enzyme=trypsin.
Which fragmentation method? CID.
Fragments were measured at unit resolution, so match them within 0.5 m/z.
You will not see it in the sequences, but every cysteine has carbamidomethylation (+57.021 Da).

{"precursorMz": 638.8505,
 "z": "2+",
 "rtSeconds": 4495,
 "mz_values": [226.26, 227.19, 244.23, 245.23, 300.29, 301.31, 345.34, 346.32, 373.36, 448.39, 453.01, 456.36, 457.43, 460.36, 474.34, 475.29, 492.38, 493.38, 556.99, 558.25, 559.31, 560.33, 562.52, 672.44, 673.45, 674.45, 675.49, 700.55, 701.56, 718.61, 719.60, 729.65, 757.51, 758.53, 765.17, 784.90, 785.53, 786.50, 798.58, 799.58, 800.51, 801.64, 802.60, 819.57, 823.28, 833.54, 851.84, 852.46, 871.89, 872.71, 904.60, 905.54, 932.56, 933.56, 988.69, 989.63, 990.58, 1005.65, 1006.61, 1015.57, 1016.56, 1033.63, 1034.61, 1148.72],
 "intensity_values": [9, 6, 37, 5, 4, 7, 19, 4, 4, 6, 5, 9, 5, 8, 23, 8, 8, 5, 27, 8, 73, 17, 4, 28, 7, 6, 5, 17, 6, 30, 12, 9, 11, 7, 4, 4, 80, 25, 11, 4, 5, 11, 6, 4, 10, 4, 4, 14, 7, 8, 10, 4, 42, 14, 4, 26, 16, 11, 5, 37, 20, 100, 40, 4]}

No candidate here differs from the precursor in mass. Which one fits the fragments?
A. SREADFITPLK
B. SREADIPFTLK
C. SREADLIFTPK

C; SREADLIFTPK. Matched b and y ions stand at 10 for A, 9 for B and 13 for C.

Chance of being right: 99%
Marked peaks:
226.26	b2-H2O or y2-H2O
244.23	y2 or b2
345.34	y3
373.36	b3
453.01	y8^2
474.34	y4-H2O
492.38	y4
559.31	b5
560.33	b5 isotope
672.44	b6
673.45	b6 isotope
700.55	y6-H2O
718.61	y6
719.60	y6 isotope
757.51	a7
785.53	b7
786.50	b7 isotope
833.54	y7
904.60	y8
905.54	y8 isotope
932.56	b8
933.56	b8 isotope
1005.65	a9
1015.57	b9-H2O
1033.63	y9
1034.61	y9 isotope